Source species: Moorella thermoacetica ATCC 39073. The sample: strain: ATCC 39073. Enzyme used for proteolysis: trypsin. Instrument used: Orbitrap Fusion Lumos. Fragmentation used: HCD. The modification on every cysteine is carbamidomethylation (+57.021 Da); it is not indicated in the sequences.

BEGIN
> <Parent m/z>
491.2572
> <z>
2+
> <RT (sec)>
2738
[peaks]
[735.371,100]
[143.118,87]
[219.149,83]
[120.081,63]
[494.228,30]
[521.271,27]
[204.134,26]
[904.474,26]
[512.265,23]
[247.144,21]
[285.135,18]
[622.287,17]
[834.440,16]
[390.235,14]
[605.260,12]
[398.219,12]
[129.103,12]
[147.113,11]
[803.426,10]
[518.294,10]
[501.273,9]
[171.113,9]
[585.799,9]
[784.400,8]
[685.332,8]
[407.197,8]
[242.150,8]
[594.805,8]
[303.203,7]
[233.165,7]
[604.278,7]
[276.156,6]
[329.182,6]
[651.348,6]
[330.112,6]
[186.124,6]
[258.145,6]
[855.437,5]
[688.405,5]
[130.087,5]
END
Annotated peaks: y1 +K 147.113 | y2 +E 276.156 | y3 +M 407.197 | y4 +S 494.228 | y5 +Q 622.287 | y6 +L 735.371 | y7 +V 834.440 | b2 +FV 247.144 | y1-H2O 129.103 | y1-NH3 130.087 | y2-H2O 258.145 | y5-H2O 604.278 | y5-NH3 605.260 | a2 219.149 | LQ internal 242.150 | LQS internal 329.182 | imm(F) 120.081
Top candidate: FVLQSMEK
How sure: confident, 99%
Mods: none
Chemical formula: C44H72N10O13S
Monoisotopic mass: 980.5001 Da
Precursor error: -0.3 ppm
Matched intensity: 54%
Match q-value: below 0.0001
Order not fixed by the main ion series: none
Probable second peptide in the scan: GIIFHTDAVQSVGK, 3+, precursor 491.27. Ions: b2 171.113 | y2 204.134 | y3 303.203 | y4 390.235 | y5 518.294 | b7 784.400 | y8 803.426 | b8 855.437 | y9 904.474